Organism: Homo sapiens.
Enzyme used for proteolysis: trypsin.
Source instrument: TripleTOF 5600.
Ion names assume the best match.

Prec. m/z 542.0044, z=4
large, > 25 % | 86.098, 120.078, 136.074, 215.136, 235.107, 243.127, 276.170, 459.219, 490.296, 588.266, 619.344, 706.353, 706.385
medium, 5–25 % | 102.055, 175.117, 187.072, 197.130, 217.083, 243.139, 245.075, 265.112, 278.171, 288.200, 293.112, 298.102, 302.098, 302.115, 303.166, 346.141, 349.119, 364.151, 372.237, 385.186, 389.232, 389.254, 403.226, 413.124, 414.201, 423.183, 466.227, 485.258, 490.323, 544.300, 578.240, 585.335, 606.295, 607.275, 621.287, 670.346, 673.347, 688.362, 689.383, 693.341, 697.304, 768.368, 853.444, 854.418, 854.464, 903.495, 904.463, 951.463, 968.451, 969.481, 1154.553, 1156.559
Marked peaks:
y4	490.296
imm(F)	120.078
imm(Y)	136.074
imm(L/I)	86.098
y6	706.385
y5	619.344
internal SF	235.107
a2	215.136
y2	276.170
y8	968.451
imm(E)	102.055
internal GED	302.098
internal ES	217.083
b4	485.258
internal YE	293.112
y6-H2O	688.362
y1	175.117
y3	389.254
y7	853.444
internal EG	187.072
internal ESF-H2O	346.141
internal ESF	364.151
y10	1154.553
Possible identities:
#1 IEIESFYEGEDFSETLTR, 90%
Modified residues: none; Monoisotopic mass: 2163.9848 Da; Share of listed intensity explained: 51%; Backbone bonds with an ion: 10 of 17; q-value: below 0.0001; Protein: Endoplasmic reticulum chaperone BiP (HSPA5, P11021); Location: 307-324